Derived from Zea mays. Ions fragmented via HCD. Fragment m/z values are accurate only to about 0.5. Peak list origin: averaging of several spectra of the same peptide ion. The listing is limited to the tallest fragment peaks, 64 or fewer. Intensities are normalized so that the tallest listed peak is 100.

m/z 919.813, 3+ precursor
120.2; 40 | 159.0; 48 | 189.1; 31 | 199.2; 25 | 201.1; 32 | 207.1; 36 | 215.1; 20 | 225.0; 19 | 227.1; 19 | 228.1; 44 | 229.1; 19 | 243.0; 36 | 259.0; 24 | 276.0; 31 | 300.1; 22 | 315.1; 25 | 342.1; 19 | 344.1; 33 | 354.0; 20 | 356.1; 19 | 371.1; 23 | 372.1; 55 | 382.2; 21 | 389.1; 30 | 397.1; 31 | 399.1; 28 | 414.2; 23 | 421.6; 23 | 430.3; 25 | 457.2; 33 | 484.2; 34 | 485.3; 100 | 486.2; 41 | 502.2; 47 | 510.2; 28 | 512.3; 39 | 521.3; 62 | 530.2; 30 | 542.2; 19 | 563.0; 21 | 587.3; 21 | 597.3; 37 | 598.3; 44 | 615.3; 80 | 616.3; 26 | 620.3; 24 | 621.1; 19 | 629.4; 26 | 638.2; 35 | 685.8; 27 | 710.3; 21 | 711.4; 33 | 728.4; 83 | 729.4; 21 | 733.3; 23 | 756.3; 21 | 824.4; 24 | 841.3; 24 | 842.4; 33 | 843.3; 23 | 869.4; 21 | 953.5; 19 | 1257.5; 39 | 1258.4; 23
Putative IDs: {"QM[+15.9949]IILLNQATDIINLWQQGGGNLST": "90%"}
PTMs: oxidation on M2
Residues whose order the peaks leave open: Q1-M2, Q8-D11, I13-Q17, Q18-L23
Identified fragments: 728.4 (b6), 615.3 (b5), 372.1 (b3-17), 159.0 (immonium W), 502.2 (b4), 598.3 (b5-17), 120.2 (y1), 1257.5 (b11), 597.3 (b5-18), 207.1 (y2), 484.2 (b4-18), 842.4 (b7), 276.0 (b2), 389.1 (b3), 530.2 (y6-18), 685.8 (b12^2), 629.4 (b11^2), 616.3 (b5 13C), 259.0 (b2-17), 824.4 (b7-18), 1258.4 (b11 13C), 371.1 (b3-18), 733.3 (y8), 710.3 (b6-18), 587.3 (a5 or y7-18), 729.4 (b6 13C), 953.5 (b8-17)